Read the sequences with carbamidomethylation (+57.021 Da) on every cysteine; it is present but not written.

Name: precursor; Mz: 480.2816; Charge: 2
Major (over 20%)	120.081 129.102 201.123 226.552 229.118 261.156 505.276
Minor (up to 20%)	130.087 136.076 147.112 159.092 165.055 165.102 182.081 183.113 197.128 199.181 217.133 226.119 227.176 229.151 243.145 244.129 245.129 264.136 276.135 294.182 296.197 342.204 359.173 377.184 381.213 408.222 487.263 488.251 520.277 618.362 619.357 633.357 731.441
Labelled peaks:
147.112 → y1
261.156 → y2
408.222 → y3
505.276 → y4
618.362 → y5
731.441 → y6
229.118 → b2
342.204 → b3
129.102 → y1-H2O
130.087 → y1-NH3
243.145 → y2-H2O
244.129 → y2-NH3
487.263 → y4-H2O
488.251 → y4-NH3
201.123 → a2
199.181 → int LL-CO
217.133 → int PF-CO
227.176 → int LL
245.129 → int PF
359.173 → int PFN
120.081 → imm(F)
First choice: DLLIPFNK 0.99
Theoretical neutral mass: 958.5488 Da | Mass error: -0.1 ppm | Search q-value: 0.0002 | Protein match: DNA polymerase III PolC-type (polC, H9UEM6) | Organism: Fervidobacterium pennivorans

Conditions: The biological material was derived from Fervidobacterium pennivorans DSM 9078. Sample conditions: strain: DSM 9078; genome: CP003260. Digestion: trypsin. Mass spectrometer used: Orbitrap Exploris 480.